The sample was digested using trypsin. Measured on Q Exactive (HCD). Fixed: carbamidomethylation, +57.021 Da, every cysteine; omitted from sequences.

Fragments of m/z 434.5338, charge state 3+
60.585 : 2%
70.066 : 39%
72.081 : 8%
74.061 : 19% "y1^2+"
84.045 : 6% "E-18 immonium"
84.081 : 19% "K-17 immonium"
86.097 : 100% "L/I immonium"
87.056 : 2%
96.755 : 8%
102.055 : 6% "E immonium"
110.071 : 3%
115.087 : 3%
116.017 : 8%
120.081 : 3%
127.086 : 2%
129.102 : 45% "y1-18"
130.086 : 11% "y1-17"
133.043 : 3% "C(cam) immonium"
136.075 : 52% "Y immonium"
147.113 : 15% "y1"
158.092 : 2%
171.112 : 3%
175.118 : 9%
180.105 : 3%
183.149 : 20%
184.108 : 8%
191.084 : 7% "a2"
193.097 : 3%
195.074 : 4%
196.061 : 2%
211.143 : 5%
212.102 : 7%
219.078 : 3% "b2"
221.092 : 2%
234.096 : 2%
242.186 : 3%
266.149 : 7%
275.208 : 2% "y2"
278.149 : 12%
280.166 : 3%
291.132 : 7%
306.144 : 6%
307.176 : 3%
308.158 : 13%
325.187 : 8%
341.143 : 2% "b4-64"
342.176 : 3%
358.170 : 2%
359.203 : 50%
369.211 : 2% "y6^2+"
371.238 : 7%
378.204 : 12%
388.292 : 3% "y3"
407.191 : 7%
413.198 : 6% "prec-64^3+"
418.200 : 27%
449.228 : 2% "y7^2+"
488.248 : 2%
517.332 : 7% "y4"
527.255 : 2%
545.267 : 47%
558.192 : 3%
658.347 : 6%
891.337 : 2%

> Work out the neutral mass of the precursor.
1300.580 Da = 3 × (m/z − 1.00728).

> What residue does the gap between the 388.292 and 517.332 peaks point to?
Here the gap is 129.040, a match for glutamate (E) with its residue mass of 129.043.

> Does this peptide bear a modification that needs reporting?
Yes, this peptide carries oxidation on M1.

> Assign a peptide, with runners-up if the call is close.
{"M[+15.9949]AADCGYELKK": "99%"}
Further peaks fit a co-eluting peptide: NPIGEPSR (2+, m/z 435.23): 175.118 = y1, 212.102 = b2, 325.187 = b3, 359.203 = y3, 488.248 = y4, 545.267 = y5, 658.347 = y6